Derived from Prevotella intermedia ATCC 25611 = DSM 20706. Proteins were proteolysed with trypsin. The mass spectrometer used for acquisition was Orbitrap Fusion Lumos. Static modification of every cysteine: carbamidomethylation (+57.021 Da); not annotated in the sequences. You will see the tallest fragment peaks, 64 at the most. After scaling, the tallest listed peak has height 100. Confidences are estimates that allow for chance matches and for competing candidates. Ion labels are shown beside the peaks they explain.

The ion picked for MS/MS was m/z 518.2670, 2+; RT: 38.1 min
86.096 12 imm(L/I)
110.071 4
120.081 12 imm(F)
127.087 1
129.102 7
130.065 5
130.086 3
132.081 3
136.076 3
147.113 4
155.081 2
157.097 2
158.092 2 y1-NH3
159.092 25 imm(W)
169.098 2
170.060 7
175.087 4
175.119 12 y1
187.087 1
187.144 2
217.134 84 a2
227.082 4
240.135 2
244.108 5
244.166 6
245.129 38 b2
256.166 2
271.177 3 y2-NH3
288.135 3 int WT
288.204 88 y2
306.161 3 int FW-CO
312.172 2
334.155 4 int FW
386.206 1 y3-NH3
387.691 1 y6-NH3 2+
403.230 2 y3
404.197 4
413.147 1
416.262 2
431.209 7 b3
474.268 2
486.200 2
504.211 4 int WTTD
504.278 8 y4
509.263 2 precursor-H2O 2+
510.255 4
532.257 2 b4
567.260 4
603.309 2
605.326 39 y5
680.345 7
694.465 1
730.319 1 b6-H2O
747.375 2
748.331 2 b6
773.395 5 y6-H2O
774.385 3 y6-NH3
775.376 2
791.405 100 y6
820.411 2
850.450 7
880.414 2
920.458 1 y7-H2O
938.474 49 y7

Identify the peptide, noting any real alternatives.
  PFWTTDIR (firm)

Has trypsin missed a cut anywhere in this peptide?
The peptide contains none.

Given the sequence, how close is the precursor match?
The mass error is +0.9 ppm, as the calculated m/z is 518.2665.

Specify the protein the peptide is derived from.
Glycine transporter domain-containing protein (CTM50_12535, A0A1P8JKM3), residues 65 to 72; it is shared, with other genes numbering 7.

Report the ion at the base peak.
m/z 791.405 is identified as y6, representing the last 6 residues (WTTDIR), charge 1+.